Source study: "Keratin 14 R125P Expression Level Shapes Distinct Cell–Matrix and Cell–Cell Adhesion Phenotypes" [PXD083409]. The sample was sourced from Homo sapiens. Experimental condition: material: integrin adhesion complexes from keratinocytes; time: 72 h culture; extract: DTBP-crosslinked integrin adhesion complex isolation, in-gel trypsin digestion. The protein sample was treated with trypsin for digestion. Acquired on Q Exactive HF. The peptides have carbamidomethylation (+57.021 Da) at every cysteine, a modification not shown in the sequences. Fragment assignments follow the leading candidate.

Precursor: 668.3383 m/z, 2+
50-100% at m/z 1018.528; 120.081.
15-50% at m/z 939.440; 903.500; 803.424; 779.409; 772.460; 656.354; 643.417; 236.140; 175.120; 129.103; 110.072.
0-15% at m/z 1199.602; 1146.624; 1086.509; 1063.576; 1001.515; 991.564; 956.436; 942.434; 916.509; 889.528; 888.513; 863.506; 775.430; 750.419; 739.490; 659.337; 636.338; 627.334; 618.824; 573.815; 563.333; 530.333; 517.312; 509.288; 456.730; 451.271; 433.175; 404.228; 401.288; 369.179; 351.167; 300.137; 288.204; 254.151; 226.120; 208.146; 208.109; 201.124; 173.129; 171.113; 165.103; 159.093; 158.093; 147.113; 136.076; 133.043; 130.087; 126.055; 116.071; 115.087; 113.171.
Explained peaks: 175.12 y1, 288.20 y2, 401.29 y3, 530.33 y4, 643.42 y5, 772.46 y6, 903.50 y7, 1018.53 y8, 1146.62 y9, 573.82 y9(2+), 433.18 b3, 158.09 y1-17, 254.15 b2-64, 300.14 b2-18, 369.18 b3-64, 636.34 precursor-64(2+), 659.34 precursor-18(2+)
Possible sequences:
1. [+42.0106]-M[+15.9949]KDMELELLR, 90%
Molecular formula: C56H98N14O19S2; Share of listed intensity explained: 38%; Protein's organism: Homo sapiens; Neutral mass: 1334.662 Da; Order not shown by the fragments: none